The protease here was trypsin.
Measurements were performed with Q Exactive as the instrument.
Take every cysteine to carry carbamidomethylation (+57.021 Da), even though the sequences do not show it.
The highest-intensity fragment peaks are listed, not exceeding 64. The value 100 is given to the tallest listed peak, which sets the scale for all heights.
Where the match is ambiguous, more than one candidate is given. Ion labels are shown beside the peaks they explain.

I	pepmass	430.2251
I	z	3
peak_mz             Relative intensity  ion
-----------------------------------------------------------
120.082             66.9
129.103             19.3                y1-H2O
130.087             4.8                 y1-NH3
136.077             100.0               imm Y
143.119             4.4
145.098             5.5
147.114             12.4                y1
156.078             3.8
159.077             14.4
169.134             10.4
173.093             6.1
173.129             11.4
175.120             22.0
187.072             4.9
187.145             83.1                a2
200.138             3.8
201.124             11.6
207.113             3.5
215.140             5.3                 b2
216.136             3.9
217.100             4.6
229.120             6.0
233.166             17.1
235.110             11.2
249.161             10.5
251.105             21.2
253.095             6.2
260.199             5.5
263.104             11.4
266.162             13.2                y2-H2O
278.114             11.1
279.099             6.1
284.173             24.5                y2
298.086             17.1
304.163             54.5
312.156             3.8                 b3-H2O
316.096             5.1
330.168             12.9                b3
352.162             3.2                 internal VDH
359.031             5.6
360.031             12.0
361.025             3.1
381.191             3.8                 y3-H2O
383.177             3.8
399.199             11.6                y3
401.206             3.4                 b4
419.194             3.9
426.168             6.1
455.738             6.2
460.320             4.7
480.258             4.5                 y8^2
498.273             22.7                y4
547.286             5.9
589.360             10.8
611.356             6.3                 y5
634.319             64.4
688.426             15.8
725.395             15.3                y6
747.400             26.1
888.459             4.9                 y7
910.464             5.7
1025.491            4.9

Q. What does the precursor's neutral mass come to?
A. The m/z less the proton mass (1.00728), all multiplied by 3, is 1287.653 Da.

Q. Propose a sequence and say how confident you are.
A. TLDAYNIVDHK
How sure: confident, 99%
Other candidates: n/a

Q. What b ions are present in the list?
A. b2, b3 and b4.

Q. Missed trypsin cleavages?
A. The peptide contains none.

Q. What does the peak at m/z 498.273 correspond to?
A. The ion y4 gives the peak at m/z 498.273; it corresponds to the last 4 residues (VDHK), charge 1+.